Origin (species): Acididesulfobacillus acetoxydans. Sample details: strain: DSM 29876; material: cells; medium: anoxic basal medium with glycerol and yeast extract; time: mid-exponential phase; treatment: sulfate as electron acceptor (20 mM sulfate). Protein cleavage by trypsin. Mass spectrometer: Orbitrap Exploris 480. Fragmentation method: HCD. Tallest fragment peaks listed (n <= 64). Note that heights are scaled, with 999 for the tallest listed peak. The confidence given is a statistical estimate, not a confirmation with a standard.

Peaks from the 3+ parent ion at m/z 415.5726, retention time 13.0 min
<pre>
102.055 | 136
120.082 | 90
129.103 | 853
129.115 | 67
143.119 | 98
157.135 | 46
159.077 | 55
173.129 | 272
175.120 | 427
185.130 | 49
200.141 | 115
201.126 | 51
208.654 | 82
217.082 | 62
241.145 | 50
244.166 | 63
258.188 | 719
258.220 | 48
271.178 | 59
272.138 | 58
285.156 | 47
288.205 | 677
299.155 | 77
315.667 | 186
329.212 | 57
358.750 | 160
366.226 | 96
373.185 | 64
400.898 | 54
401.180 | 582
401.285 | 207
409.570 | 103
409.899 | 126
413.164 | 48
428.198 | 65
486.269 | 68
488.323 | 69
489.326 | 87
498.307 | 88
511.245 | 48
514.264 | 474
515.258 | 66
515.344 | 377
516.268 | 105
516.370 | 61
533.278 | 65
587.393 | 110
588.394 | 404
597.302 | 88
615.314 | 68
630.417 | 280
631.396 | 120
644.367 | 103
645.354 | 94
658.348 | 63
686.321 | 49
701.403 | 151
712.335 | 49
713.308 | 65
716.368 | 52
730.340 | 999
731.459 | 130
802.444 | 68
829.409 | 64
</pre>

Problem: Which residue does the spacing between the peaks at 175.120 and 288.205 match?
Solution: A residue mass of 113.084, that of leucine or isoleucine (L/I), matches the observed gap of 113.085.

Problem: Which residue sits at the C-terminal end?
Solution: R (arginine).

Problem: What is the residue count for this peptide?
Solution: Residues: 10.

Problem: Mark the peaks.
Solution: imm E (102.055); a1 (129.115); y1 (175.120); y3-NH3 2+ (200.141); y3 2+ (208.654); internal TD (217.082); y4 2+ (258.188); y2-NH3 (271.178); b2 (272.138); y2 (288.205); b5-H2O 2+ (299.155); y6 2+ (366.226); a3 (373.185); b3 (401.180); parent-H2O 3+ (409.570); parent-NH3 3+ (409.899); a4 (486.269); b4 (514.264); b5-H2O (597.302); b5 (615.314); b6-H2O (712.335); b6-NH3 (713.308); b6 (730.340); b7 (829.409)

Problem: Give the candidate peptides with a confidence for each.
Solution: RDELTDVKLR (99%)

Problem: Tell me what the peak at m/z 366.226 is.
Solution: m/z 366.226 corresponds to y6 2+, i.e. the last 6 residues (TDVKLR), charge 2+.

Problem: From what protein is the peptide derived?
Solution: Probable butyrate:acetyl-CoA coenzyme A-transferase (DEACI_2849, A0A8S0WH28), residues 46 to 55.

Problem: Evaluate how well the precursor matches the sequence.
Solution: The mass error is +6.0 ppm, as the calculated m/z is 415.5701.